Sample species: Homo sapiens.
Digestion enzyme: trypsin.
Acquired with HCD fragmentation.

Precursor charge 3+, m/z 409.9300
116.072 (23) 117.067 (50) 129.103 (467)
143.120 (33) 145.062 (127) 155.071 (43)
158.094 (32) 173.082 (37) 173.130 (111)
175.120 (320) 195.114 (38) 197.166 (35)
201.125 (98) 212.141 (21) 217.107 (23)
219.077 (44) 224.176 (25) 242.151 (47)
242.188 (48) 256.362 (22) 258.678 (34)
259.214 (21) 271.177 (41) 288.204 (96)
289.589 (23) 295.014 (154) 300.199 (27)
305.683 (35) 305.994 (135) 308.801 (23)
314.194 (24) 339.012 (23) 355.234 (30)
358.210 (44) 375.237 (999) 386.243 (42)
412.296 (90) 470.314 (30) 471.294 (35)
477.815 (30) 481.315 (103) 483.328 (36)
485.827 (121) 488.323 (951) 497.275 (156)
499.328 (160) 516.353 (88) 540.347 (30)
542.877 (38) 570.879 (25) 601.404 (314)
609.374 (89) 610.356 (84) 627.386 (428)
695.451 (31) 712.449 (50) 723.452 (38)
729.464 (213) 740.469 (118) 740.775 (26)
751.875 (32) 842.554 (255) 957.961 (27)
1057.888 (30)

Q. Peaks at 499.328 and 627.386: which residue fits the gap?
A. The peaks are 128.058 apart, matching glutamine (Q) with residue mass 128.059.

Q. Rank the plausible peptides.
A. (carb)-LTKLQILSLR (0.90)

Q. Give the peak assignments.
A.
129.10  a1
158.09  y1-NH3
173.13  int LS-CO
175.12  y1
201.13  int LS
242.15  int LQ
242.19  int KL
271.18  y2-NH3
288.20  y2
305.68  b5-NH3^2
314.19  b5^2
355.23  int LQI
358.21  y3-NH3
375.24  y3
386.24  b3
470.31  y4-H2O
471.29  y4-NH3
481.32  b4-H2O
483.33  int KLQI
485.83  y8^2
488.32  y4
499.33  b4
601.40  y5
609.37  b5-H2O
610.36  b5-NH3
627.39  b5
712.45  y6-NH3
723.45  b6-NH3
729.46  y6
740.47  b6
842.55  y7

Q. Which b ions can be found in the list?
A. b3, b4, b5 and b6.

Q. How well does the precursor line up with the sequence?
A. From the calculated m/z, 409.9310, an error of -2.3 ppm follows.

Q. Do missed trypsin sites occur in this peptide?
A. Yes; the enzyme missed 1, after K3.

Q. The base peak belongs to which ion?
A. The signal at m/z 375.237 corresponds to y3, namely the last 3 residues (SLR), charge 1+.